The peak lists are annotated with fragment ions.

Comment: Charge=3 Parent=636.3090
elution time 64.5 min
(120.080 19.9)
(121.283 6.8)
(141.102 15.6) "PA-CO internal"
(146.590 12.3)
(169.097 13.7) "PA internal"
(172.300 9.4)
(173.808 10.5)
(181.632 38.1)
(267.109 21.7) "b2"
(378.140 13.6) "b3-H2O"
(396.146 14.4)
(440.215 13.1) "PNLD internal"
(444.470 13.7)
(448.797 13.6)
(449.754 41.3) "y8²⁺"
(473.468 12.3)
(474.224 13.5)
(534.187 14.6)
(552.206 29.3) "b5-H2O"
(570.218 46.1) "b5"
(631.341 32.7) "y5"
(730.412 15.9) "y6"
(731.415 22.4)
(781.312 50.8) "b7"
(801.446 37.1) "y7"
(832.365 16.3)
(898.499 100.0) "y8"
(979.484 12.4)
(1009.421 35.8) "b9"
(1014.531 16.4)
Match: HEESSPNLDPAVEVVER (very high)
PTMs: none
Monoisotopic mass: 1905.9068 Da
Mass error: -0.9 ppm
Share of listed intensity explained: 65%
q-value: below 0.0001
Protein match: Reticulon-like protein B2 (RTNLB2, Q9SUT9)
Protein's organism: Arabidopsis thaliana

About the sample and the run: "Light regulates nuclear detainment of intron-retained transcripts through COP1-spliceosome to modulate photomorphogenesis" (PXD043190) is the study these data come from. The origin of the sample is Arabidopsis thaliana. Conditions of this sample: genotype: DCS1 overexpression (YFP tag); treatment: immunoprecipitation bait DCS1 (YFP tag). Peptides were generated by digestion with trypsin. Tandem mass spectra were obtained on Orbitrap Fusion by means of HCD fragmentation.